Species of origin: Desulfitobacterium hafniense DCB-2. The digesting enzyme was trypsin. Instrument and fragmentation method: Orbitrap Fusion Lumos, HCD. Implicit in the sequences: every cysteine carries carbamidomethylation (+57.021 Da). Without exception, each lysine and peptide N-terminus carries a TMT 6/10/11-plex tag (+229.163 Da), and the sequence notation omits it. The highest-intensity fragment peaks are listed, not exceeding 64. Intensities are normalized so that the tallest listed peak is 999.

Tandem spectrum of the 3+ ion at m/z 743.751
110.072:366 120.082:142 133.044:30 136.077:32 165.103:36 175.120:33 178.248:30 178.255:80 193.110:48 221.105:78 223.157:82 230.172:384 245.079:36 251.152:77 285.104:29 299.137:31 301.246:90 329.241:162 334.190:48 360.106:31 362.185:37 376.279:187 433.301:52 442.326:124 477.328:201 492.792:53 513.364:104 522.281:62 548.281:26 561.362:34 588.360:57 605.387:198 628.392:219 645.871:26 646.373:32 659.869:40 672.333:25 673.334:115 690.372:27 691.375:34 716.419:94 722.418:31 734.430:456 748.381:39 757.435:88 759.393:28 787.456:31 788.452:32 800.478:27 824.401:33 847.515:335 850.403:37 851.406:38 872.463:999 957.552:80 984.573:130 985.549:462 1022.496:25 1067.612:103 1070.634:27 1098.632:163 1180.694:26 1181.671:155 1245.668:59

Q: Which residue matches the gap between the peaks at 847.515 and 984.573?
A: With a residue mass of 137.059, histidine (H) matches the gap of 137.058.

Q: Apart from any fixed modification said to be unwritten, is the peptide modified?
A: Yes. Modification entry: oxidation on M9.

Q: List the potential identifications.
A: VLADEDIIM(ox)HLEQTK, almost certain

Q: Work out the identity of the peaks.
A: y1 +K (376.279); y2 +T (477.328); y3 +Q (605.387); y4 +E (734.430); y5 +L (847.515); y6 +H (984.573); y6(2+) (492.792); b1 +V (329.241); b2 +L (442.326); b3 +A (513.364); b4 +D (628.392); b5 +E (757.435); b6 +D (872.463); b7 +I (985.549); b8 +I (1098.632); b9 +M(ox) (1245.668); y3-NH3 (588.360); y4-H2O (716.419); y7-CH4SO (1067.612); y8-CH4SO (1180.694); b9-CH4SO (1181.671); a1 (301.246); a7 (957.552); a8 (1070.634); p-CH4SO(3+) (722.418); internal HL-CO (223.157); internal DE (245.079); internal HL (251.152); internal M(ox)H (285.104); internal DED (360.106); imm H (110.072); intact tag (230.172)